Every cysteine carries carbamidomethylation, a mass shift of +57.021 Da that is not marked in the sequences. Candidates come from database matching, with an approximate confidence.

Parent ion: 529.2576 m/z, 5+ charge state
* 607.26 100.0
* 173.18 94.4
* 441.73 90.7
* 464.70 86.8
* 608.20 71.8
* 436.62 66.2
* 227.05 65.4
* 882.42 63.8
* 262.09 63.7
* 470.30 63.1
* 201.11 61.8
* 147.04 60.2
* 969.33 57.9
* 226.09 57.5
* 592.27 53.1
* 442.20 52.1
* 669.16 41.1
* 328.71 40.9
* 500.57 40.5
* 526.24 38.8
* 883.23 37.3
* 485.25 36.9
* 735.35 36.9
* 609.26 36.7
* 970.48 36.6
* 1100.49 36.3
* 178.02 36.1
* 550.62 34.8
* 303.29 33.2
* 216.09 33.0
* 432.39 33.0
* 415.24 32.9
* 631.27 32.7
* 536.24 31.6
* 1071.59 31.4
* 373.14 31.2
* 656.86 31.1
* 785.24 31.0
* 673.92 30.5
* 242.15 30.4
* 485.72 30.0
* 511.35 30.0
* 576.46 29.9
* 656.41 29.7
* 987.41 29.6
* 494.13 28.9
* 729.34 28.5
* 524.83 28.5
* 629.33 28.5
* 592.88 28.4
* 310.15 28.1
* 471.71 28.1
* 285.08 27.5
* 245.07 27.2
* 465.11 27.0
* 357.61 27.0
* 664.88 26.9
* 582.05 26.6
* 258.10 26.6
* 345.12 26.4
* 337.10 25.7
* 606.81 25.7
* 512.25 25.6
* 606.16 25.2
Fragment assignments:
m/z 147.04: y1
m/z 262.09: y2
m/z 607.26: y5
m/z 735.35: y6
m/z 987.41: y8
m/z 494.13: y8(2+)
m/z 1100.49: y9
m/z 664.88: y11(2+)
m/z 524.83: y13(3+)
m/z 201.11: b2
m/z 415.24: b7(2+)
m/z 471.71: b8(2+)
m/z 1071.59: b9
m/z 536.24: b9(2+)
m/z 245.07: y2-17
m/z 173.18: a2
m/z 729.34: y12(2+) or y18(3+)
Rank 1: LSQEFHSLEDKLDLDHKSEEDK (0.99)
Modified residues: none
Formula: C113H176N30O43
Error: +0.3 ppm
Measured neutral mass: 2641.252 Da
Residues whose order the peaks leave open: L1-S2, Q3-S7, D10-K11, L12-D13, D15-H16, S18-E20

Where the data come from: The digesting enzyme was trypsin. Fragmentation by HCD. MS2 resolution: low (0.5 m/z tolerance).